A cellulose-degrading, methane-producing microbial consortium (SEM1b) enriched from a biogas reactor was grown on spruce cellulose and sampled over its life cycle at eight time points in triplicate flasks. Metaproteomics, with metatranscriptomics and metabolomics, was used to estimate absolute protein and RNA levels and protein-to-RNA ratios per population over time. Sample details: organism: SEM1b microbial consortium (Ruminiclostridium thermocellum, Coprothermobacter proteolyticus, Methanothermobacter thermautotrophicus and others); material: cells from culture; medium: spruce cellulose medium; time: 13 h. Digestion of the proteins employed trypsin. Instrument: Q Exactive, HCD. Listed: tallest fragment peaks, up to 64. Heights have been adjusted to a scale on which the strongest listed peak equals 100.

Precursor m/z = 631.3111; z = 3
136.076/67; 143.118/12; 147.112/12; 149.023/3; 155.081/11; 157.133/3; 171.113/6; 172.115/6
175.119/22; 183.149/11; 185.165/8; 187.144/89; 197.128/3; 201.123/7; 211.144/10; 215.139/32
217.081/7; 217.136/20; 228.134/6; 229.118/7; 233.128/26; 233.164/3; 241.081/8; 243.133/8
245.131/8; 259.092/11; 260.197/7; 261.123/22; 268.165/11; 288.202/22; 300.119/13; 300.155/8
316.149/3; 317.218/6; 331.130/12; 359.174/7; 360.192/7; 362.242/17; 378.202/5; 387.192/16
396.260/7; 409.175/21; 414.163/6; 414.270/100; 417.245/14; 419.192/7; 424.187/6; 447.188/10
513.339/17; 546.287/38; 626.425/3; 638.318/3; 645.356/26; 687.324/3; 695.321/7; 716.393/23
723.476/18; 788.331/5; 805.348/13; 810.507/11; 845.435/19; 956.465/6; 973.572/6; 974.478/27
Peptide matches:
- MLNPSDFIEEAVEEIR (near certain, 99%)
Molecular formula: C82H130N20O29S
Calculated monoisotopic mass: 1890.9033 Da
Error: +4.3 ppm
Cleavages seen: 11 of 15
Protein: GMP synthase [glutamine-hydrolyzing] subunit B (guaAB, O26806)
Organism: Methanothermobacter thermautotrophicus
Neutral mass: 1890.911 Da
Peak annotations: [(175.119, "y1"), (217.136, "a2"), (245.131, "b2"), (288.202, "y2"), (300.119, "internal-PSD"), (300.155, "internal-EAV"), (359.174, "b3"), (414.163, "internal-NPSD"), (417.245, "y3"), (447.188, "internal-PSDF"), (546.287, "y4"), (645.356, "y5"), (716.393, "y6"), (788.331, "b7-NH3"), (805.348, "b7"), (845.435, "y7"), (956.465, "y8-H2O"), (974.478, "y8")]